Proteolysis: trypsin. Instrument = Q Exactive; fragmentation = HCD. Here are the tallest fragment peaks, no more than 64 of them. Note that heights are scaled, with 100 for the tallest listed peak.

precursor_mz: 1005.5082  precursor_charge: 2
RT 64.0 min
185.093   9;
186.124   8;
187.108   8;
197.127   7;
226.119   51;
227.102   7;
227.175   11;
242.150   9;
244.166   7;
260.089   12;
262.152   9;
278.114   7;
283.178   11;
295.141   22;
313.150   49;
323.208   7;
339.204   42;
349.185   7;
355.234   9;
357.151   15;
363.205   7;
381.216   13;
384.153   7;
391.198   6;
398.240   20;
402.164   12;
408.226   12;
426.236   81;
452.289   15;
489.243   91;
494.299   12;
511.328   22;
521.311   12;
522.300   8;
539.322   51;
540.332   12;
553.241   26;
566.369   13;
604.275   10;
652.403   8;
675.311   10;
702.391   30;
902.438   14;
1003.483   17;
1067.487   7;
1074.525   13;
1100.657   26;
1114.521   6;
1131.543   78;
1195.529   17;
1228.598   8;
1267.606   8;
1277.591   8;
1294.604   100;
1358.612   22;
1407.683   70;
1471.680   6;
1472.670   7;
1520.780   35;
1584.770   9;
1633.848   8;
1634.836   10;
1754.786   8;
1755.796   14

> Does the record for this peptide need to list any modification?
Yes. To report: oxidation on M16.

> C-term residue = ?
Arginine (R)

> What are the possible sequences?
SPQLLIYGATNLADGM[Oxidation]SSR 99%

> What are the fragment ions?
1294.604  y13-CH4SO
489.243  y5-CH4SO
426.236  b4
1131.543  y12-CH4SO
1407.683  y14-CH4SO
539.322  b5
313.150  b3
339.204  internal-PQL
1520.780  y15-CH4SO
553.241  y5
511.328  a5
1358.612  y13
295.141  b3-H2O
398.240  a4
1003.483  y10-CH4SO
1195.529  y12
452.289  internal-PQLL
902.438  y9-CH4SO
1074.525  y11-CH4SO
521.311  b5-H2O
408.226  b4-H2O
675.311  y7-CH4SO
185.093  b2
1584.770  y15
262.152  y2
355.234  internal-QLL
1633.848  y16-CH4SO
652.403  b6
522.300  b5-NH3
1067.487  y10
349.185  y3
1471.680  y14
Likely also present: SGDAAIVDMVPGKPM[Oxidation]C[Carbamidomethyl]VESFSDYPPLGR (3+), giving b3 260.089, b5 402.164, y6 702.391, y11 1267.606